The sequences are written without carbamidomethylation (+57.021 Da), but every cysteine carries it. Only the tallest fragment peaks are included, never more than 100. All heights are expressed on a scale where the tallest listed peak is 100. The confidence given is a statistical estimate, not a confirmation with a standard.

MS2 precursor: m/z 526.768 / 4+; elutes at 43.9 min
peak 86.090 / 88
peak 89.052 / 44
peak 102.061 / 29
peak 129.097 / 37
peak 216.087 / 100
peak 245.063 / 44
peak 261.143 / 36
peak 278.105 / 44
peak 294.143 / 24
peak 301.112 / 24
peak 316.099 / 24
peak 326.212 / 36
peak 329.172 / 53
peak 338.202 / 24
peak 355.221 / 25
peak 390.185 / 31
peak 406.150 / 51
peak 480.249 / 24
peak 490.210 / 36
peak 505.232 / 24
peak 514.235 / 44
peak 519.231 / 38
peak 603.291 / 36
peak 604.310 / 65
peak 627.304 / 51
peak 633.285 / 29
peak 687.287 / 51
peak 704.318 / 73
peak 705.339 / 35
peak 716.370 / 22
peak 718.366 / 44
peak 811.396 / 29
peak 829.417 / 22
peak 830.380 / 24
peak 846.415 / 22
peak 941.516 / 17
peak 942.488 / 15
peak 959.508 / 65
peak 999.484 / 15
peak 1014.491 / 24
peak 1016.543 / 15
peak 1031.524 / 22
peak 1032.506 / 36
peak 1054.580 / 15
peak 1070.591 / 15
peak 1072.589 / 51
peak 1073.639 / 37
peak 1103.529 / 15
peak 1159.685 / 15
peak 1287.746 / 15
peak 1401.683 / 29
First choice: YNQINAISQLLQNTLENK
Certainty: 99%
Other possibilities: n/a
Molecular formula: C91H150N26O31
Calculated monoisotopic mass: 2103.0960 Da
Measured neutral mass: 2103.043 Da
Residues the ladder does not order: Y1-N2, I7-Q9, T14-L15, N17-K18
Explained peaks: y2 261.143 | y3 390.185 | y5 604.310 | y6 718.366 | y7 846.415 | y8 959.508 | y8++ 480.249 | y9 1072.589 | b2 278.105 | b3 406.150 | b4 519.231 | b5 633.285 | b6 704.318 | b9 1032.506 | y1-H2O 129.097 | y5-NH3++ 294.143 | y7-NH3 829.417 | y8-H2O 941.516 | y8-NH3 942.488 | y9-H2O 1054.580 | b6-NH3 687.287 | b9-H2O 1014.491 | ISQ internal 329.172 | QLL internal 355.221
Probable second peptide in the scan: SHAFAIVDEVDSILIDEAR (4+, m/z 525.76): y4 490.210 | b5 514.235 | y5 603.291 | b6 627.304 | y6 716.370 | y9 1031.524

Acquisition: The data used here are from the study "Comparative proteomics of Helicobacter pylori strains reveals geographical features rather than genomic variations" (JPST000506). Sample details: organism: Helicobacter pylori. Protein cleavage by trypsin.